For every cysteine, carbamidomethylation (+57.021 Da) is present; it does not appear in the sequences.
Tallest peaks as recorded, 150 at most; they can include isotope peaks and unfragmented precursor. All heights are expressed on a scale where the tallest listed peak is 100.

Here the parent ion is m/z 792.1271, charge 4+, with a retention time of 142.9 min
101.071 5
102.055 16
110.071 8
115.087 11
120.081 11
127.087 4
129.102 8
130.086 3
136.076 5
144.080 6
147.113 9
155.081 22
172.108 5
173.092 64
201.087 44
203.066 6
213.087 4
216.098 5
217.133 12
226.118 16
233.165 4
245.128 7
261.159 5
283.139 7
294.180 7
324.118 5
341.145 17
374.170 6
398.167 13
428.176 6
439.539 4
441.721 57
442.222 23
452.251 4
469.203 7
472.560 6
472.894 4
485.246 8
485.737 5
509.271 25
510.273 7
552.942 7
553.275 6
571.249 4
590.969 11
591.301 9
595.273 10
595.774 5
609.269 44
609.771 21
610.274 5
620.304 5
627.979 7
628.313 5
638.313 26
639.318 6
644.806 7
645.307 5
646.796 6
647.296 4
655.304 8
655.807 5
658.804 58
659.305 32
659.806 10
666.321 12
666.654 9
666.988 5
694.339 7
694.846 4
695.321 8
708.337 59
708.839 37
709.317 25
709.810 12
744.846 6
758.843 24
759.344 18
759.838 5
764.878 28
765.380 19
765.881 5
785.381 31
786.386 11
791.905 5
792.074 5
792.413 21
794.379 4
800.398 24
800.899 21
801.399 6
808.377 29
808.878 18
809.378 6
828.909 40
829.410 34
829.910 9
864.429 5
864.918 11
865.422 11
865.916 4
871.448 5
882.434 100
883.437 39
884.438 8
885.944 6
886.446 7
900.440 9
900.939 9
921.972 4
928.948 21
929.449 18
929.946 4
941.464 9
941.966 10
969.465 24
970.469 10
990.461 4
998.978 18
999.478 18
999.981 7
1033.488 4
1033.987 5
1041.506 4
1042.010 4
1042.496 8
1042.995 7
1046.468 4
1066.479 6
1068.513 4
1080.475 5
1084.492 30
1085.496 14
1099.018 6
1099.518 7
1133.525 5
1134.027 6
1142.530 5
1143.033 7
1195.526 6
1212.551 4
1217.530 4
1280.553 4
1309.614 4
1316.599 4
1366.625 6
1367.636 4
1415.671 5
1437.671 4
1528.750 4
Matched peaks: y1 +K 147.11, y2 +F 294.18, y4 +GT 452.25, y5 +G 509.27, y6 +E 638.31, y7 +F 785.38, y8 +P 882.43, y8 2+ 441.72, y9 +S 969.47, y10 +D 1084.49, y11 +Q 1212.55, y12 +P 1309.61, y12 2+ 655.30, y13 +G 1366.63, y14 +A 1437.67, b2 +AE 201.09, b11 1280.55, b13 2+ +HV 758.84, b14 2+ +V 808.38, b15 2+ +I 864.92, b16 2+ +A 900.44, b17 2+ +G 928.95, b19 2+ +PQ 1041.51, b20 2+ +D 1099.02, b21 2+ +S 1142.53, b22 3+ +P 794.38, y1-H2O 129.10, y1-NH3 130.09, y6-H2O 620.30, y8-H2O 864.43, y10-H2O 1066.48, y11-NH3 1195.53, y12-NH3 2+ 646.80, b21-H2O 2+ 1133.53, a2 173.09, int GP-CO 127.09, int GP 155.08, int DS 203.07, int PD 213.09, int GGT 216.10, int PF-CO 217.13, int PQ 226.12, int PF 245.13, int GPQ 283.14, int PQD 341.15, int PFE 374.17, int GPQD 398.17, int PQDS 428.18, imm Q 101.07, imm E 102.06, imm H 110.07, imm F 120.08, imm Y 136.08, y8 2+ iso1 442.22, y5 iso1 510.27, y6 iso1 639.32, y12-NH3 2+ iso1 647.30, y12 2+ iso1 655.81, b13 2+ iso1 759.34, y7 iso1 786.39, b14 2+ iso1 808.88, b14 2+ iso2 809.38, b15 2+ iso1 865.42, b15 2+ iso2 865.92, y8 iso1 883.44, y8 iso2 884.44, b16 2+ iso1 900.94, b17 2+ iso1 929.45, b17 2+ iso2 929.95, y9 iso1 970.47, b19 2+ iso1 1042.01, y10 iso1 1085.50, b20 2+ iso1 1099.52, b21-H2O 2+ iso1 1134.03, b21 2+ iso1 1143.03, y13 iso1 1367.64
First choice: AEPDESNARYFHVVIAGPQDSPFEGGTFK
Probability correct: 99%
Modifications: none | Elemental formula: C142H205N37O46 | Error: -1.5 ppm | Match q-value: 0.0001

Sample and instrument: The specimen is from Homo sapiens. Sample conditions: material: brain; extract: sarkosyl-insoluble fraction; method: label-free LC-MS/MS, Q Exactive Plus. The peptides come from proteins digested with trypsin. Fragmentation type: HCD.